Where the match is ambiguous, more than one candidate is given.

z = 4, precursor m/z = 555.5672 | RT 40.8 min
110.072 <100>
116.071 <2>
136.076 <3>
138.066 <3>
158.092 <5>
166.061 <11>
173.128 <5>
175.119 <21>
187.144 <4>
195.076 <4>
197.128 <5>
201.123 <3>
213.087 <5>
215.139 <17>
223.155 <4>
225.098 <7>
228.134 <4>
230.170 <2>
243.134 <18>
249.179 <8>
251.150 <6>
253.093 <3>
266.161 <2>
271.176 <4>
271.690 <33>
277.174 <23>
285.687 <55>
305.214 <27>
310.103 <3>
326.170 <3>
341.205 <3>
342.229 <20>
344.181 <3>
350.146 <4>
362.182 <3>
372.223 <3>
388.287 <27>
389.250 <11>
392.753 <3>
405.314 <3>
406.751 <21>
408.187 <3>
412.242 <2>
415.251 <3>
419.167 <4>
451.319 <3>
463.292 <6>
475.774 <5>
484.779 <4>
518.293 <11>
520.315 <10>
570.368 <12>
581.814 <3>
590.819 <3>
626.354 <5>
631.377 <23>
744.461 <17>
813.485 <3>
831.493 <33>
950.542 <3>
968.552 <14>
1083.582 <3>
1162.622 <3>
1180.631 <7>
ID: (tmtpro)-KHLEINPDHSIIETLR [99%]
Molecular formula: C92[13C]7H164N26[15N]2O29
Theoretical neutral mass: 2218.2395 Da
Share of listed intensity explained: 82%
Organism: Homo sapiens
Measured neutral mass: 2218.240 Da
Order not shown by the fragments: K1-H2, T14-L15
Peaks accounted for: Imm-H 110.07 | b2 2+ 285.69 | y7 831.49 | whole tag 305.21 | y5 631.38 | b2-NH3 2+ 277.17 | y1 175.12 | b4 2+ 406.75 | b3 2+ 342.23 | int. LE 243.13 | y6 744.46 | int. TL 215.14 | y8 968.55 | b2 570.37 | y3 389.25 | y4 518.29 | b6 2+ 520.32 | y10 1180.63 | int. HS 225.10 | b5 2+ 463.29 | int. HL 251.15 | b8 2+ 626.35 | y1-NH3 158.09 | int. PD 213.09 | int. TL-H2O 197.13 | int. SI-CO 173.13 | y8-H2O 2+ 475.77 | int. PDH 350.15 | int. TL-CO 187.14 | y8 2+ 484.78 | int. IN 228.13 | int. HL-CO 223.16 | y2-NH3 271.18 | int. IET-H2O 326.17 | a1 405.31 | y10 2+ 590.82 | int. SI 201.12 | int. IET 344.18 | y7-H2O 813.49 | y10-H2O 2+ 581.81 | y3-NH3 372.22 | int. DH 253.09 | y8-H2O 950.54 | y9 1083.58 | y10-H2O 1162.62

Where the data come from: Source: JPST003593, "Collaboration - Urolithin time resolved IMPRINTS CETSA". Source organism: Homo sapiens. Experimental condition: strain: HEK293; material: cells; fraction: 8. The proteins were cleaved with trypsin. The mass spectrometer used was Q Exactive, with HCD as the fragmentation method.